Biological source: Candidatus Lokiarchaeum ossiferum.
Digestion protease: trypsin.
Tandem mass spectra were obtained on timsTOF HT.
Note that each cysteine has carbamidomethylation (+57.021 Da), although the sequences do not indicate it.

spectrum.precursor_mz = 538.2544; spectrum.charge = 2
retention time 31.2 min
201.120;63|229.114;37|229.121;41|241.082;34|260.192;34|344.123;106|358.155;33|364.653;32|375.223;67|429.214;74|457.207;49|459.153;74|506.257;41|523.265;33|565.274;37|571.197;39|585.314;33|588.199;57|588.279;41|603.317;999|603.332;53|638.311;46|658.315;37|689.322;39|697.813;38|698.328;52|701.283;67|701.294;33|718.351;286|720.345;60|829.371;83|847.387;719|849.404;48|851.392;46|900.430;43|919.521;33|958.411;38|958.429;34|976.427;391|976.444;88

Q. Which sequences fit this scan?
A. VEEDPMDLK
Posterior probability: 99%
Runners-up: none

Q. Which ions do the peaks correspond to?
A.
ion	m/z
y2	260.192
y3	375.223
y4	506.257
y5	603.317
y6	718.351
y7	847.387
y8	976.427
b2	229.121
b3	358.155
b6	701.283
y5-H2O	585.314
y7-H2O	829.371
y8-H2O	958.411
a2	201.120
internal-DPMD	459.153